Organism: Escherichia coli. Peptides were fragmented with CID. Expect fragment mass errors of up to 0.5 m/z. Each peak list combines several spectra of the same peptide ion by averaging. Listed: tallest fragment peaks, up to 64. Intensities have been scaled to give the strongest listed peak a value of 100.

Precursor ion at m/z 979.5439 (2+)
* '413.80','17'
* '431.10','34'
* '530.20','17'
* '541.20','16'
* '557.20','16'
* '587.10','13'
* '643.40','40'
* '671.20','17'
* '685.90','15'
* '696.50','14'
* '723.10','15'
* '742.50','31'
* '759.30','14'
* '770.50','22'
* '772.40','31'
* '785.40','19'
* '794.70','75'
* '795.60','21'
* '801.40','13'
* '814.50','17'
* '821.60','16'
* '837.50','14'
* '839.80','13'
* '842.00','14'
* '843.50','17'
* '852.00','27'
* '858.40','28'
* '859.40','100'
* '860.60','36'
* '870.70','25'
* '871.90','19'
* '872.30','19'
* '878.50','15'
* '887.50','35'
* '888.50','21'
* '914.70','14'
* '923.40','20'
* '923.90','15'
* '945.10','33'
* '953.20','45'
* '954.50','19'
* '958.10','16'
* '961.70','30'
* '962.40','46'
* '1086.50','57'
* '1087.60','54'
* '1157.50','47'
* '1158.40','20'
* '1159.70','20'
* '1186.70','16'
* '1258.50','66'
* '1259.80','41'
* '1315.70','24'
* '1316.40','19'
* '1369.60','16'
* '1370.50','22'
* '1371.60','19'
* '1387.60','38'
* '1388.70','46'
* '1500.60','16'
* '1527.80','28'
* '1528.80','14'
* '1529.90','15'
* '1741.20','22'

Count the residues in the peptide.
Length: 19 residues.

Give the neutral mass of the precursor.
1957.073 Da, which is the difference m/z − 1.00728 multiplied by 2.

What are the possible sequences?
IAADSIETAVKSELVNVAK [very strong]

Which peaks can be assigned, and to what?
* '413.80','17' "unassigned"
* '431.10','34' "y4"
* '530.20','17' "y5"
* '541.20','16' "unassigned"
* '557.20','16' "unassigned"
* '587.10','13' "unassigned"
* '643.40','40' "y6"
* '671.20','17' "unassigned"
* '685.90','15' "unassigned"
* '696.50','14' "unassigned"
* '723.10','15' "unassigned"
* '742.50','31' "unassigned"
* '759.30','14' "unassigned"
* '770.50','22' "unassigned"
* '772.40','31' "y7"
* '785.40','19' "unassigned"
* '794.70','75' "y15^2+"
* '795.60','21' "unassigned"
* '801.40','13' "b8"
* '814.50','17' "unassigned"
* '821.60','16' "b16^2+"
* '837.50','14' "unassigned"
* '839.80','13' "unassigned"
* '842.00','14' "unassigned"
* '843.50','17' "unassigned"
* '852.00','27' "y16^2+"
* '858.40','28' "unassigned"
* '859.40','100' "y8"
* '860.60','36' "y8 M+1"
* '870.70','25' "unassigned"
* '871.90','19' "unassigned"
* '872.30','19' "b9"
* '878.50','15' "unassigned"
* '887.50','35' "y17^2+"
* '888.50','21' "unassigned"
* '914.70','14' "unassigned"
* '923.40','20' "unassigned"
* '923.90','15' "unassigned"
* '945.10','33' "unassigned"
* '953.20','45' "unassigned"
* '954.50','19' "unassigned"
* '958.10','16' "unassigned"
* '961.70','30' "unassigned"
* '962.40','46' "unassigned"
* '1086.50','57' "y10"
* '1087.60','54' "unassigned"
* '1157.50','47' "y11"
* '1158.40','20' "y11 M+1"
* '1159.70','20' "unassigned"
* '1186.70','16' "b12"
* '1258.50','66' "y12"
* '1259.80','41' "unassigned"
* '1315.70','24' "b13"
* '1316.40','19' "unassigned"
* '1369.60','16' "y13-H2O"
* '1370.50','22' "unassigned"
* '1371.60','19' "unassigned"
* '1387.60','38' "y13"
* '1388.70','46' "unassigned"
* '1500.60','16' "y14"
* '1527.80','28' "b15"
* '1528.80','14' "b15 M+1"
* '1529.90','15' "unassigned"
* '1741.20','22' "unassigned"